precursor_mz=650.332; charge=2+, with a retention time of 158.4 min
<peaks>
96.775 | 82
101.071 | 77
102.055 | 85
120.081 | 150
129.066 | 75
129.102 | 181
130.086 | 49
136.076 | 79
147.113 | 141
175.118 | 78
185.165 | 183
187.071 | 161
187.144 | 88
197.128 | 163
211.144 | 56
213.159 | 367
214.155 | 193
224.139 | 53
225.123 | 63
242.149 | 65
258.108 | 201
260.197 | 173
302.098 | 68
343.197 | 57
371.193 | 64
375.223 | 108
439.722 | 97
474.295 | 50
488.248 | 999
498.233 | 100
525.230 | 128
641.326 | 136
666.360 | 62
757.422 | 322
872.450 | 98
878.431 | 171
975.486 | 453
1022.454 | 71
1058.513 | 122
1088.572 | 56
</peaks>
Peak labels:
- 147.11: y1 +K
- 260.20: y2 +I
- 375.22: y3 +N[Deamidated]
- 474.30: y4 +V
- 757.42: y6 +PW
- 872.45: y7 +D
- 1058.51: y9 +GE
- 242.15: b2 +QL
- 129.10: y1-H2O
- 130.09: y1-NH3
- 224.14: b2-H2O
- 225.12: b2-NH3
- 525.23: b5-H2O
- 1022.45: b9-H2O
- 101.07: a1
- 214.16: a2
- 641.33: precursor-H2O²⁺
- 302.10: int(GED)
- 498.23: int(DPWV)
- 102.06: imm(E)
Proposed peptide: QLGEDPWVN[Deamidated]IK (confident, 99%)
PTMs: deamidation on N9
Chemical formula: C59H90N14O19
Calculated monoisotopic mass: 1298.6507 Da
Explained intensity: 38%
Backbone bonds with an ion: 7 of 10
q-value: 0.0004
Neutral mass: 1298.649 Da
Order not shown by the fragments: Q1-L2, G3-E4, P6-W7

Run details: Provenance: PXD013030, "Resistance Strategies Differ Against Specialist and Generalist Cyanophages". The sample: organism: Synechococcus; treatment: cyanophage infection. Digestion: trypsin. Instrument: Q Exactive, HCD.